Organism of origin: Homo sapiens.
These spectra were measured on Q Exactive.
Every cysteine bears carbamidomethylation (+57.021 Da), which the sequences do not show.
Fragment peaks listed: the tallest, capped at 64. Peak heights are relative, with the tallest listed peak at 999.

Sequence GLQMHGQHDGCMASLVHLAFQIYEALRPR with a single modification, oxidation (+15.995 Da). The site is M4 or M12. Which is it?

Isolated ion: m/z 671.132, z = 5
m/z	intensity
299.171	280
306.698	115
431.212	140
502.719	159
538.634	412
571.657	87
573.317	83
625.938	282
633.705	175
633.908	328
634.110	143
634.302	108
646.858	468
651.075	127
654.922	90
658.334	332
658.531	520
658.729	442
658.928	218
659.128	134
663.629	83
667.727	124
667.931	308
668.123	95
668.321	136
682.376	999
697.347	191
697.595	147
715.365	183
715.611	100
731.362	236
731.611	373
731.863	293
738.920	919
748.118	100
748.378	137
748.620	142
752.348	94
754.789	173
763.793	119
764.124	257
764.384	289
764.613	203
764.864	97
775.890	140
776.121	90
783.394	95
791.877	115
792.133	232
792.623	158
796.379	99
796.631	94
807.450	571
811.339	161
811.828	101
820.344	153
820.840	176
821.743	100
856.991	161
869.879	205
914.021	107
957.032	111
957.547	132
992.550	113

b9++ at 502.719, y19+++ at 764.384 and y21+++ at 821.743 can be matched with the modification on M12, but not with it on M4. M12 is the site: GLQMHGQHDGCM(ox)ASLVHLAFQIYEALRPR.

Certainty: fairly confident, 90%
Other contenders: GLQM(ox)HGQHDGCMASLVHLAFQIYEALRPR (doubtful, 5%)
Identified fragments for the leading candidate:
| m/z | ion |
|---|---|
| 299.171 | b3 |
| 306.698 | y5++ |
| 502.719 | b9++ |
| 538.634 | y13+++ |
| 571.657 | y14+++ |
| 573.317 | y9++ |
| 625.938 | b17+++ |
| 646.858 | y10++ |
| 658.334 | prec-CH4SO^5 |
| 658.531 | prec-CH4SO^5 M+1 |
| 658.729 | prec-CH4SO^5 M+2 |
| 658.928 | prec-CH4SO^5 M+3 |
| 663.629 | b18+++ |
| 667.727 | prec-NH3^5 |
| 667.931 | prec-NH3^5 M+1 |
| 668.123 | prec-NH3^5 M+2 |
| 668.321 | prec-NH3^5 M+3 |
| 682.376 | y11++ |
| 738.920 | y12++ |
| 752.348 | b7 |
| 754.789 | b14-H2O++ |
| 763.793 | b14++ |
| 764.384 | y19+++ |
| 783.394 | y20+++ |
| 807.450 | y13++ |
| 811.339 | b15-H2O++ |
| 811.828 | b15-NH3++ |
| 820.344 | b15++ |
| 820.840 | b15++ M+1 |
| 821.743 | y21+++ |
| 856.991 | y14++ |
| 869.879 | b16++ |
| 957.032 | y16++ |
| 957.547 | y16++ M+1 |
| 992.550 | y17++ |